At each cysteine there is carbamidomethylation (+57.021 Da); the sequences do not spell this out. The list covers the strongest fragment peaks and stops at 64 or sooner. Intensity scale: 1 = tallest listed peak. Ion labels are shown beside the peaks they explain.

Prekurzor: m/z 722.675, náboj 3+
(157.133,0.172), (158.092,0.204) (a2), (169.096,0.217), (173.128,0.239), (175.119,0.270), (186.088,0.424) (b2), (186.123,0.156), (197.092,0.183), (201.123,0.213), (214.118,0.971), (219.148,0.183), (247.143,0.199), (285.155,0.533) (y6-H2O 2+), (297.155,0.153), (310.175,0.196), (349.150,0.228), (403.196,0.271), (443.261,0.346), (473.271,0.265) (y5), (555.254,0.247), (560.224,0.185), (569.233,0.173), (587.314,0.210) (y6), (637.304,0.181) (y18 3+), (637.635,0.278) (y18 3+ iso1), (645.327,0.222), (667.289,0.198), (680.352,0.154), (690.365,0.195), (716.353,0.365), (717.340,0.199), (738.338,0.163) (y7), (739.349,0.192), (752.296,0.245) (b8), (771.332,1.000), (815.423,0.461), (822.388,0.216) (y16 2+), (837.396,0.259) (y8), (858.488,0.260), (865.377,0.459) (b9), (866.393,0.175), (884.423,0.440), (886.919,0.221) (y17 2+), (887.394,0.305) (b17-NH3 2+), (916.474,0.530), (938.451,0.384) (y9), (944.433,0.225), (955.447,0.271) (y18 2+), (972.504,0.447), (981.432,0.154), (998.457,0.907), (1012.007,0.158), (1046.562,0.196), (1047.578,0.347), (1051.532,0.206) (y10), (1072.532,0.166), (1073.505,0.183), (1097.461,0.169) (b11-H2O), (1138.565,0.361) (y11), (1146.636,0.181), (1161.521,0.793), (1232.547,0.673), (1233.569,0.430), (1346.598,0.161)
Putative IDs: {"NAAHEDGGIYSLTVENPAGTK with a sodium ion in place of a proton (+21.982 Da); the site is not settled": "90%"}
From protein: Titin (Ttn, A2ASS6)
Location: 19067-19087
Species: Mus musculus

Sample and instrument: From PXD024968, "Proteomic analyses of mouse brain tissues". The sample derives from Mus musculus. Proteins were proteolysed with trypsin. Data were collected with HCD fragmentation on Q Exactive HF.